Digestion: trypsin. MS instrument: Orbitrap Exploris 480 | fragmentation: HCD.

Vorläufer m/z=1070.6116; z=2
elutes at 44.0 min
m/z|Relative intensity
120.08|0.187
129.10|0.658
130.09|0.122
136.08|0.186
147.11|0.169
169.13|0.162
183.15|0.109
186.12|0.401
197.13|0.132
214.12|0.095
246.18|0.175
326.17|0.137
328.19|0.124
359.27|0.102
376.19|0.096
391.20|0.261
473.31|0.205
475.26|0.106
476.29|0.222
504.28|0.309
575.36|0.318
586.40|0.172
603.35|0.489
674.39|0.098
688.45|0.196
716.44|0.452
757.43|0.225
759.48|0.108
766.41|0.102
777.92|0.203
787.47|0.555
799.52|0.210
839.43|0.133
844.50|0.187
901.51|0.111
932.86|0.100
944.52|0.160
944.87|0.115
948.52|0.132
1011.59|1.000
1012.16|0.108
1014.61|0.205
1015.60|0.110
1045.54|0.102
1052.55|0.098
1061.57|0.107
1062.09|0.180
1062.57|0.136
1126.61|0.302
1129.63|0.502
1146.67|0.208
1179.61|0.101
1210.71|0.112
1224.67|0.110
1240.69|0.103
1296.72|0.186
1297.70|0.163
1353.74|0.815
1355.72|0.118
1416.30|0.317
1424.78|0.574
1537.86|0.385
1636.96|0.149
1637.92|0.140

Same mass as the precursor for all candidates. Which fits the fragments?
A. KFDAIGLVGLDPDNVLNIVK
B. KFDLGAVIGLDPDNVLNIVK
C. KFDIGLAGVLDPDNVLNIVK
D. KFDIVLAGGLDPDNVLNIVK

(D)
b and y ions matched in the spectrum: 15 for A, 16 for B, 15 for C and 22 for D.

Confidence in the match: 99%
Fragment assignments: 1011.59 = y9, 1353.74 = y13, 129.10 = y1-H2O, 1424.78 = y14, 787.47 = b7, 1129.63 = b11, 603.35 = b5, 716.44 = b6, 186.12 = internal NV-CO, 1537.86 = y15, 575.36 = a5, 504.28 = b4, 1126.61 = y10, 391.20 = b3, 476.29 = a4, 799.52 = y7, 1014.61 = b10, 473.31 = y4, 777.92 = b15 2+, 688.45 = a6, 120.08 = immonium F, 844.50 = b8, 1296.72 = y12, 1062.09 = p-NH3 2+, 246.18 = y2, 586.40 = y5, 147.11 = y1, 326.17 = internal LDP, 328.19 = internal DIV, 130.09 = y1-NH3, 901.51 = b9, 759.48 = a7, 475.26 = internal FDIV, 359.27 = y3, 376.19 = internal FDI, 214.12 = internal NV